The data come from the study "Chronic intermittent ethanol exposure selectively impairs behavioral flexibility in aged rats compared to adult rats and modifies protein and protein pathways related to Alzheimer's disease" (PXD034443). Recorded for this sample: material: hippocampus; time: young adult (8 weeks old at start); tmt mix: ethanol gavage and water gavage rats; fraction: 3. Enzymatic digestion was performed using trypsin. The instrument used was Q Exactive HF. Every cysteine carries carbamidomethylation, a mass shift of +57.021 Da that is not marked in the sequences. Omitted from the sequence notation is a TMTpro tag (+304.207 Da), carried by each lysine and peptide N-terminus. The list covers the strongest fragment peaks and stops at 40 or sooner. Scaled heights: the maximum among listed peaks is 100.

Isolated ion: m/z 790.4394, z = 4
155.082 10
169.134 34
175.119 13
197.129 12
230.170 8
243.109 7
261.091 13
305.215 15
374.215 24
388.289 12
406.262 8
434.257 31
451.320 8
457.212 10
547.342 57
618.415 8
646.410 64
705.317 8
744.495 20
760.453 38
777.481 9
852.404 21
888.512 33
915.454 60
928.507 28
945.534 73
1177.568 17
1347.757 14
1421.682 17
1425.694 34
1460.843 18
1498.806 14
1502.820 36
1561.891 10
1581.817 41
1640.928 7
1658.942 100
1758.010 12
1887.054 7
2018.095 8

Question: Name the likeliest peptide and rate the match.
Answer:
1. ELVNQGPVMEVPTLKPLSEDQAR	confident, 99%

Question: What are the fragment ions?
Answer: internal GP (155.082), internal PV-CO (169.134), y1 (175.119), internal PV (197.129), internal NQ (243.109), internal ME (261.091), tag ion (305.215), y3 (374.215), a1 (406.262), b1 (434.257), internal PVME (457.212), b2 (547.342), a3 (618.415), b3 (646.410), y6 (705.317), internal PTLK (744.495), b4 (760.453), b5 (888.512), y8 (915.454), b6-NH3 (928.507), b6 (945.534), y9 (1347.757), y10 (1460.843), y11 (1561.891), y12-H2O (1640.928), y12 (1658.942), y13 (1758.010), y14 (1887.054), y15 (2018.095)

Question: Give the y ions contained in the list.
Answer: y1, y3, y6, y8, y9, y10, y11, y12, y13, y14 and y15.